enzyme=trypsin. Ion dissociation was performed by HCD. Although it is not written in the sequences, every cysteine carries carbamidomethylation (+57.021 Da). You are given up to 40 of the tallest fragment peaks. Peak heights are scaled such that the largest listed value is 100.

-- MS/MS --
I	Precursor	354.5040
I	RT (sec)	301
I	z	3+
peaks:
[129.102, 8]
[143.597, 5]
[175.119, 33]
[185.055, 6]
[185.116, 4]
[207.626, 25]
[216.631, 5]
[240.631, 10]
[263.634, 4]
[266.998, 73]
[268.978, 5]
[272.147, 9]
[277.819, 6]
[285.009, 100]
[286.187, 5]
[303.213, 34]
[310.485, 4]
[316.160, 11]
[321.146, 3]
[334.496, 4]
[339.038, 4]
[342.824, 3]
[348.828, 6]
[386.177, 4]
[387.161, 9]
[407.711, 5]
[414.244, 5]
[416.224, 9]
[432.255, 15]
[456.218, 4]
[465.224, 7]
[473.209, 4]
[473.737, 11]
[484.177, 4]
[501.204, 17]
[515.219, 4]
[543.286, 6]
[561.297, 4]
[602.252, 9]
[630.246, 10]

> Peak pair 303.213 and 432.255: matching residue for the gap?
Subtraction gives 129.042, which matches the residue mass of glutamate (E) (129.043).

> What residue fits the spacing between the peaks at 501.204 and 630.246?
The residue mass of glutamate (E) is 129.043, which matches the gap of 129.042.

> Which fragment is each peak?
ion	m/z
y1 +R	175.119
y2 +K	303.213
y3 +E	432.255
y3 2+	216.631
y4 +E	561.297
y6 2+ +RN	416.224
y6 3+	277.819
y7 2+ +D	473.737
y7 3+	316.160
b3 +DDR	387.161
b4 +N	501.204
b5 +E	630.246
y2-NH3	286.187
y2-NH3 2+	143.597
y3-H2O	414.244
y3-H2O 2+	207.626
y4-H2O	543.286
y4-H2O 2+	272.147
y6-NH3 2+	407.711
y7-NH3 2+	465.224
b4-NH3	484.177
a4	473.209
a5	602.252
precursor-NH3 3+	348.828
int DRN	386.177
int DRNE	515.219

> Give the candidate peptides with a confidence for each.
DDRNEEKR
Estimated confidence: very high, 99%